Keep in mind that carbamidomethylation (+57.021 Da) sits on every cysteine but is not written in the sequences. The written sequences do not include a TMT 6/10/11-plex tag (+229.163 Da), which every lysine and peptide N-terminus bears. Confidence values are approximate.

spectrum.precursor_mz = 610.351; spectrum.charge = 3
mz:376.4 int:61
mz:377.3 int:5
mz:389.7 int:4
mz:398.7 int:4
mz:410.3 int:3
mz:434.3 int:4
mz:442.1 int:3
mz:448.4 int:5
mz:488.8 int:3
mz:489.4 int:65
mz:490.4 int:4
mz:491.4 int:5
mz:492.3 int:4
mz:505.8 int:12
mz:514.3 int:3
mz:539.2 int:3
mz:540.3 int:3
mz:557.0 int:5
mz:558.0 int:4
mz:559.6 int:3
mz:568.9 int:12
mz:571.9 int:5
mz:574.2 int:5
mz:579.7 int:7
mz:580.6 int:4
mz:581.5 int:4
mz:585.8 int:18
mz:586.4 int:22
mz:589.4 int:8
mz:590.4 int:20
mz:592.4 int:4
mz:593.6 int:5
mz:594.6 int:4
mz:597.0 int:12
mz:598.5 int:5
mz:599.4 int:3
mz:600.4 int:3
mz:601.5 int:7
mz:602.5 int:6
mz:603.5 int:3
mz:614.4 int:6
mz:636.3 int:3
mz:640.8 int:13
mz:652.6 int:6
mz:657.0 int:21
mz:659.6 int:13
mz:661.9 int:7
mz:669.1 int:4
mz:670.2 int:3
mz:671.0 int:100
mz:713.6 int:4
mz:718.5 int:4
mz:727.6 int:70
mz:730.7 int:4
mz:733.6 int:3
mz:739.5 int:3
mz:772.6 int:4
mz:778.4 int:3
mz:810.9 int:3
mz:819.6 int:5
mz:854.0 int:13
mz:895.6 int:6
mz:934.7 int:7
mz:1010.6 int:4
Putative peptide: HTIASGVDCGLLK
How sure: near certain
Modified residues: only the fixed ones
Calculated monoisotopic mass: 1828.0282 Da
Intensity explained: 60%
Cleavages seen: 9 of 12
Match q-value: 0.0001
Source protein: Suppressor APC domain-containing protein 2 (SAPCD2, Q86UD0)
Species: Homo sapiens
Neutral mass: 1828.031 Da
Peak assignments:
376.4	y1
377.3	y1 M+1
448.4	b7^2
489.4	y2
490.4	y2 M+1
505.8	b8^2
581.5	b3
585.8	b9^2
589.4	y9^2
614.4	b10^2
652.6	b4
659.6	y4
671.0	b11^2
727.6	b12^2
739.5	b5
819.6	y5
895.6	b7
934.7	y6
1010.6	b8

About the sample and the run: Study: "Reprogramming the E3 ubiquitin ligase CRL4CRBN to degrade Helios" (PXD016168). Sampled organism(s): Homo sapiens. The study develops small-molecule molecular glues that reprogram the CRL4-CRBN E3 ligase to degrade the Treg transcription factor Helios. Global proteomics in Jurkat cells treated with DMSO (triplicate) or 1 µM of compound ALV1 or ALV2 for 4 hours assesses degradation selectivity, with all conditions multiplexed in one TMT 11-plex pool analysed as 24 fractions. The sample: run type: fraction series; strain: Jurkat; material: cells; health: T-cell acute lymphoblastic leukemia cell line; time: 4 hours; tmt channels: vehicle (DMSO) x3, ALV1 1 µM, ALV2 1 µM; fraction: 19. Digestion: trypsin. MS2 spectra: CID, acquired on Orbitrap Fusion Lumos. The fragment scans are low resolution (about ±0.5 m/z).